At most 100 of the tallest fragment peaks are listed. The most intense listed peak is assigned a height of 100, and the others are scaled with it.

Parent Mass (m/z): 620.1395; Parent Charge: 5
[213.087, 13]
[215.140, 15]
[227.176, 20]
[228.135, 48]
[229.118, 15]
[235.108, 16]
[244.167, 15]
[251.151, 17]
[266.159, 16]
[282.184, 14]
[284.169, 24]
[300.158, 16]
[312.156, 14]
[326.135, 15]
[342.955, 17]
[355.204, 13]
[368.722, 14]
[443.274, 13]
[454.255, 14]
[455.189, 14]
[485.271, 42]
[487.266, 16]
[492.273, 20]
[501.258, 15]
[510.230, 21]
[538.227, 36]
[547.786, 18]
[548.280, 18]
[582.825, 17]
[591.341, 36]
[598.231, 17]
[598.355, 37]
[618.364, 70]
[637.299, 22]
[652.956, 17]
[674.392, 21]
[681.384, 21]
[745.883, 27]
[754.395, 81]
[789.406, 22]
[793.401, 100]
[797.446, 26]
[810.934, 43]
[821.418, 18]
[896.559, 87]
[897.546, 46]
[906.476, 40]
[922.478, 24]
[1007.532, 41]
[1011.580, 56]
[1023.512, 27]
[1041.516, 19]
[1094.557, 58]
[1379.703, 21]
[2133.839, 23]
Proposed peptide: KVADALTTAVGHLDDLPTALSTLSDVHAHK
Assignment confidence: 0.90
Modified residues: none; Elemental formula: C135H222N38O45; Matched intensity: 51%; Protein match: Hemoglobin subunit alpha (HBA, P01947); Protein positions: 62-91; Precursor neutral mass: 3095.661 Da; Order not fixed by the main ion series: K1-A5, T7-H12, L13-D15, T18-L20, S24-D25, H29-K30
Fragment assignments: int. LT 215.140, int. AVG 228.135, int. LD 229.118, int. HL 251.151, y2-H2O+ 266.159, b3-NH3+ 282.184, y2+ 284.169, int. DAL 300.158, y3+ 355.204, b5+ 485.271, y4+ 492.273, y10++ 547.786, b12++ 582.825, y5+ 591.341, b6+ 598.355, b7-H2O+ 681.384, b15-NH3++ 745.883, b15++ 754.395, y7+ 793.401, b16++ 810.934, y8+ 906.476, y9+ 1007.532, y10+ 1094.557, y13+ 1379.703

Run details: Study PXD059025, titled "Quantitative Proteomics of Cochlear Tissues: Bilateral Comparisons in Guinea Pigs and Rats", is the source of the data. The study covers Rattus norvegicus and Cavia porcellus. Conditions of this sample: run type: fraction series; material: cochlea (whole tissue); health: healthy; extract: SDS-PAGE in-gel trypsin digest; fraction: gel slice 3. Digestion was done with trypsin. These are HCD spectra acquired on Q Exactive.